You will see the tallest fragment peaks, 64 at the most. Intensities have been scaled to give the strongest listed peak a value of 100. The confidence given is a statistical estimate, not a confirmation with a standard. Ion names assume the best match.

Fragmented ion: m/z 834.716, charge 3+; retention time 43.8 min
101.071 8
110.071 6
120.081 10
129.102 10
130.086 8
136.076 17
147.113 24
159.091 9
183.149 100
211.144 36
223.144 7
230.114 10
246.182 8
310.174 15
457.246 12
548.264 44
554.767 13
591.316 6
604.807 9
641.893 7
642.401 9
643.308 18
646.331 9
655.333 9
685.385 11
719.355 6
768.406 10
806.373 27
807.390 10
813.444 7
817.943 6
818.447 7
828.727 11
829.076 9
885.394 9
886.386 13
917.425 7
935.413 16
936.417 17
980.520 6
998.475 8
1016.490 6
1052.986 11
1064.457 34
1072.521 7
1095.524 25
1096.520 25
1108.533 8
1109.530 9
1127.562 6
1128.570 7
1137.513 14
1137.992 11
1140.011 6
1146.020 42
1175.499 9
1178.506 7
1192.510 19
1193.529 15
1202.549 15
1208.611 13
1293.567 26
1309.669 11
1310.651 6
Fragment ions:
  101.071 imm Q
  120.081 imm F
  129.102 y_1-H2O+
  130.086 y_1-NH3+
  136.076 imm Y
  147.113 y_1+
  159.091 imm W
  183.149 a_2+
  211.144 b_2+
  230.114 internal TQ
  310.174 y_2+
  457.246 y_3+
  548.264 b_9++
  604.807 b_10++
  643.308 y_5+
  646.331 b_11-H2O++
  655.333 b_11++
  719.355 b_12++
  768.406 b_6+
  806.373 y_6+
  828.727 precursor-NH3+++
  935.413 y_7+
  936.417 y_7+ 13C
  1052.986 y_17++
  1064.457 y_8+
  1095.524 b_9+
  1096.520 b_9+ 13C
  1137.513 y_18-NH3++
  1146.020 y_18++
  1175.499 y_9-NH3+
  1192.510 y_9+
  1202.549 y_19++
  1208.611 b_10+
  1293.567 y_10+
  1309.669 b_11+
First choice: PIWTRNPDDITQEEYGEFYK at M+1
ID confidence: 90%
Other contenders: none
Modified residues: none; Elemental formula: C114H161N27O37; Taxon: Homo sapiens; Measured neutral mass: 2501.126 Da (M+1 peak); Residues whose order the peaks leave open: T4-N6, P7-D9, G16-E17

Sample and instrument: Sample species: Homo sapiens. Protease: trypsin. Note that fragmentation was by HCD.